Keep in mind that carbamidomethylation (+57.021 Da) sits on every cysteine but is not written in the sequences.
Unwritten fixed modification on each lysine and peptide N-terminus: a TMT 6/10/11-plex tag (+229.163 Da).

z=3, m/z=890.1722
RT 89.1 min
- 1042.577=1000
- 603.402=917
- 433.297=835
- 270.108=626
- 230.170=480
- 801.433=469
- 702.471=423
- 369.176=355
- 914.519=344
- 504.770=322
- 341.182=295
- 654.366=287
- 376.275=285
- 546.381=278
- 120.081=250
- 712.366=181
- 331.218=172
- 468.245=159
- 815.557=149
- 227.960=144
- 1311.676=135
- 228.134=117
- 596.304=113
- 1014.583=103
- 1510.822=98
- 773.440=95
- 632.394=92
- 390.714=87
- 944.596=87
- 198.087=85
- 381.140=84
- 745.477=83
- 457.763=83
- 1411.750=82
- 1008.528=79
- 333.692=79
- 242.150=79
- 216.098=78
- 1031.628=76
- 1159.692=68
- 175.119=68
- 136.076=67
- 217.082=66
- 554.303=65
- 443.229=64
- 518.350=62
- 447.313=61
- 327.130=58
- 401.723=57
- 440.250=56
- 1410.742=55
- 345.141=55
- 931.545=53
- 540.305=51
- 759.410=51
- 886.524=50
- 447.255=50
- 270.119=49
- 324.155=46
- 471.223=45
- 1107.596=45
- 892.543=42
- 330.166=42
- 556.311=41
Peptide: TPPEFLQPGDVVQSEIVGLGK (99%)
PTMs: only the fixed ones; Calculated monoisotopic mass: 2667.4889 Da; Error: +2.2 ppm; Matched intensity: 79%; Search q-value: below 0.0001; Protein match: GH23390p (Dmel\CG6028, Q95SI7); Observed mass: 2667.495 Da
Annotated peaks:
120.081,immonium F
198.087,internal QS-H2O
216.098,internal QS
217.082,internal SE
228.134,internal VQ
230.170,whole tag
242.150,internal LQ
270.108,internal PGD
324.155,internal PPE
327.130,internal QSE-H2O
330.166,internal SEI
331.218,b1
345.141,internal QSE
369.176,internal PGDV
376.275,y1
433.297,y2
468.245,internal PGDVV
471.223,internal PPEF
546.381,y3
596.304,internal PGDVVQ
603.402,y4
654.366,b4
702.471,y5
712.366,internal PPEFLQ
773.440,a5
801.433,b5
815.557,y6
886.524,a6
914.519,b6
944.596,y7
1014.583,a7
1031.628,y8
1042.577,b7
1159.692,y9
1311.676,b10
1410.742,b11
1411.750,b11 isotope

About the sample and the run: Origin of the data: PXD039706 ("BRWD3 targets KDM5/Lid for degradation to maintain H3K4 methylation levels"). The sample analysed here came from Drosophila melanogaster. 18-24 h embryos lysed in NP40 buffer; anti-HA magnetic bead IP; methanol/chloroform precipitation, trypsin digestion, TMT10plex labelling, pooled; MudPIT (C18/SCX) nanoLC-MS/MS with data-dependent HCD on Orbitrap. The sample: material: embryos; time: 18-24 h after egg laying; extract: anti-HA immunoprecipitation; mixed conditions: BRWD3-HA IP and Oregon-R control IP, 3 replicates each. Proteolysis was carried out with trypsin. Instrument: Orbitrap Fusion; fragmentation: HCD.